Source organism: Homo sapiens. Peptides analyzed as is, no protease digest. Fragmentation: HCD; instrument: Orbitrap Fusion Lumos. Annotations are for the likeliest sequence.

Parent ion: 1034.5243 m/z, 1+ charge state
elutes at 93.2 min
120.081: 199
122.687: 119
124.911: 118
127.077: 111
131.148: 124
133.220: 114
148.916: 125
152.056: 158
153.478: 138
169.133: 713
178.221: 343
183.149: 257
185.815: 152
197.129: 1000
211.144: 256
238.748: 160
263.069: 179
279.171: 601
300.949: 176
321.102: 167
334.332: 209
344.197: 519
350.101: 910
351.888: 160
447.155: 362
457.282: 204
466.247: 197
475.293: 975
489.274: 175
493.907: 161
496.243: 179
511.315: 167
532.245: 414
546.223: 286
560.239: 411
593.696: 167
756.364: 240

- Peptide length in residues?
  9 residues in total.

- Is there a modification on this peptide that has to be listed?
  Yes, the following: oxidation on M2.

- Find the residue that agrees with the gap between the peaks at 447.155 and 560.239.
  The two peaks differ by 113.084; this matches leucine or isoleucine (L/I), residue mass 113.084.

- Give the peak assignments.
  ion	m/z
y2	279.171
y4	475.293
b3	350.101
b4	447.155
b5	560.239
b7	756.364
y4-H2O	457.282
b5-CH4SO	496.243
a5	532.245
internal PVF	344.197
imm(F)	120.081

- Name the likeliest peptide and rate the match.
  SM(ox)DPLPVFL, almost certain, 99%

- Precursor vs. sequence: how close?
  Theoretical m/z 1034.5227; mass error +1.6 ppm.

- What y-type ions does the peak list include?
  y2 and y4.

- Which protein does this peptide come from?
  Pogo transposable element with ZNF domain (POGZ, Q7Z3K3), residues 721 to 729.

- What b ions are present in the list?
  b3, b4, b5 and b7.